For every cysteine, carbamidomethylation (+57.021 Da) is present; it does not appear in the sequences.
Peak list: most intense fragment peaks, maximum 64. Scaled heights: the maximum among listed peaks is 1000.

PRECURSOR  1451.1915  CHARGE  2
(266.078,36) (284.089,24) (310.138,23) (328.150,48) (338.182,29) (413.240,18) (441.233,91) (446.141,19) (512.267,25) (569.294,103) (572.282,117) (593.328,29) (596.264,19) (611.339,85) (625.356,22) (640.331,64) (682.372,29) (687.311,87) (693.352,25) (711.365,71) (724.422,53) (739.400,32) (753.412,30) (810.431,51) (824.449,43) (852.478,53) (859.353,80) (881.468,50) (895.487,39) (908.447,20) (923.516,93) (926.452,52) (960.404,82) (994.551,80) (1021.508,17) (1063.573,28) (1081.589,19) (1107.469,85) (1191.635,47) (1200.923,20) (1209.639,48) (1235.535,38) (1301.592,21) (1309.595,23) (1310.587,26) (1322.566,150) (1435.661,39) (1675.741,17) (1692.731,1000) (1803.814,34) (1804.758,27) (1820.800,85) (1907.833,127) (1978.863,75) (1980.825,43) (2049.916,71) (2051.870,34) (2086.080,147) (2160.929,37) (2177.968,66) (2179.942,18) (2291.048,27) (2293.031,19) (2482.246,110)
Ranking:
1. VALPTELQAASQPCLSQFTGDDSFYR	99%
Modified residues: only the fixed ones | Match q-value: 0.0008 | Source protein: Tudor domain-containing protein (NEMVEDRAFT_v1g245679, A7SJJ0) | Position in protein: 2284-2309 | Observed mass: 2900.368 Da
Marked peaks:
(266.078,36)(?) (284.089,24)(?) (310.138,23)(internal PTE-H2O) (328.150,48)(internal PTE) (338.182,29)(y2) (413.240,18)(?) (441.233,91)(internal LPTE) (446.141,19)(?) (512.267,25)(?) (569.294,103)(internal PTELQ) (572.282,117)(y4) (593.328,29)(b6-H2O) (596.264,19)(?) (611.339,85)(b6) (625.356,22)(?) (640.331,64)(internal PTELQA) (682.372,29)(?) (687.311,87)(y5) (693.352,25)(?) (711.365,71)(?) (724.422,53)(b7) (739.400,32)(?) (753.412,30)(?) (810.431,51)(?) (824.449,43)(?) (852.478,53)(b8) (859.353,80)(y7) (881.468,50)(?) (895.487,39)(?) (908.447,20)(?) (923.516,93)(b9) (926.452,52)(?) (960.404,82)(y8) (994.551,80)(b10) (1021.508,17)(?) (1063.573,28)(b11-H2O) (1081.589,19)(b11) (1107.469,85)(y9) (1191.635,47)(b12-H2O) (1200.923,20)(?) (1209.639,48)(b12) (1235.535,38)(y10) (1301.592,21)(?) (1309.595,23)(y23 2+) (1310.587,26)(?) (1322.566,150)(y11) (1435.661,39)(y12) (1675.741,17)(?) (1692.731,1000)(y14) (1803.814,34)(?) (1804.758,27)(?) (1820.800,85)(y15) (1907.833,127)(y16) (1978.863,75)(y17) (1980.825,43)(?) (2049.916,71)(y18) (2051.870,34)(?) (2086.080,147)(?) (2160.929,37)(y19-NH3) (2177.968,66)(y19) (2179.942,18)(?) (2291.048,27)(y20) (2293.031,19)(?) (2482.246,110)(?)

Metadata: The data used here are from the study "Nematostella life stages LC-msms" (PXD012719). Sample origin: Nematostella vectensis. Digestion enzyme: trypsin. The data come from Q Exactive. Peaks come from MaxQuant's processed lists, in which most multiply charged fragments are given as 1+.